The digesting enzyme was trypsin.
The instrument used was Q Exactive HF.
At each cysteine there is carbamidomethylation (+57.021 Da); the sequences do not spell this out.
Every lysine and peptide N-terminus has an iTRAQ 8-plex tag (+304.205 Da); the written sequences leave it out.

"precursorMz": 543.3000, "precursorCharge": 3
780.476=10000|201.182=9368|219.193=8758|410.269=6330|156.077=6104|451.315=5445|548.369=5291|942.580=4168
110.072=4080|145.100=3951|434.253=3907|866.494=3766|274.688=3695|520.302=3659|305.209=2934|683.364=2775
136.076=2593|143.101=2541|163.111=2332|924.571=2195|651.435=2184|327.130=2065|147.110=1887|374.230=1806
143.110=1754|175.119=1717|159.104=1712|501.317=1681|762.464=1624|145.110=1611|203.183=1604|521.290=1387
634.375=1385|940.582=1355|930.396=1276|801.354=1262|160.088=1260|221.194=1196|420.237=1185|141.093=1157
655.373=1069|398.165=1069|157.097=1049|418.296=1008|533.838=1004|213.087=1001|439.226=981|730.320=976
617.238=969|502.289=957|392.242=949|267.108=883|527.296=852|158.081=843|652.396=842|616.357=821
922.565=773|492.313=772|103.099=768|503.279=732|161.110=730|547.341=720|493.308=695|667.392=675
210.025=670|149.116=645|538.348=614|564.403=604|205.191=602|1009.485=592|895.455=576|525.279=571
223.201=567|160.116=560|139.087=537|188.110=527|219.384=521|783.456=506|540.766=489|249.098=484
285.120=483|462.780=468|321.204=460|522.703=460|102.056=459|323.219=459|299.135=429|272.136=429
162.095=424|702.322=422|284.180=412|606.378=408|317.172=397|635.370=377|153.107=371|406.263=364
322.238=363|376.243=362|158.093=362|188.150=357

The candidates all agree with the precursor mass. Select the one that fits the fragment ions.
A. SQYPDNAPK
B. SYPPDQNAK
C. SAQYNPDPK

Selected: A, SQYPDNAPK.

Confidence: 0.99
Annotation:
136.076  imm Y
274.688  y2(2+)
305.209  intact tag
392.242  b1
451.315  y1
502.289  b2-H2O
503.279  b2-NH3
520.302  b2
548.369  y2
655.373  a3
683.364  b3
1009.485  b6